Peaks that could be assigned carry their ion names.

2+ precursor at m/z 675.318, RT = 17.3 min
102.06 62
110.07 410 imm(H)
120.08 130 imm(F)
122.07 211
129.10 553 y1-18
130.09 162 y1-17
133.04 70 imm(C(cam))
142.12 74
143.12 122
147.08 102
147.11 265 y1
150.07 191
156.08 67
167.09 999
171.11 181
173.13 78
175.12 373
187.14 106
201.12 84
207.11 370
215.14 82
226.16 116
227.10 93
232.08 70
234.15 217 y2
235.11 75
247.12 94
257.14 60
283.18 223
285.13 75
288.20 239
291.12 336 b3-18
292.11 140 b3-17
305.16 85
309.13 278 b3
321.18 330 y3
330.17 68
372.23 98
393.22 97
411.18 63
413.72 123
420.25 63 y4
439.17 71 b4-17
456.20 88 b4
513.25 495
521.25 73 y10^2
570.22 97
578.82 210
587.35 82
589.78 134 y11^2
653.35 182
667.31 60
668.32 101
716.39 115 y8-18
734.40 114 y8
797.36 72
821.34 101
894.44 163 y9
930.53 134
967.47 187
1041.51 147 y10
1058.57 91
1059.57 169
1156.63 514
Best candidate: GNHFC[+57.0215]GGSLVSSK (99%)
Molecular formula: C56H88N18O19S; Calculated monoisotopic mass: 1348.6194 Da; Bond coverage: 8 of 12; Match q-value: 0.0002; Neutral mass: 1348.621 Da; Residues whose order the peaks leave open: G1-N2, G6-L9

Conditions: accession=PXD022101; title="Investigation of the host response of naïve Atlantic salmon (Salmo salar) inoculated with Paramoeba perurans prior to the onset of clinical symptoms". Sample species: Salmo salar. Experimental condition: material: blood serum. The protease here was trypsin. The mass spectrometer used was Q Exactive, with HCD as the fragmentation method.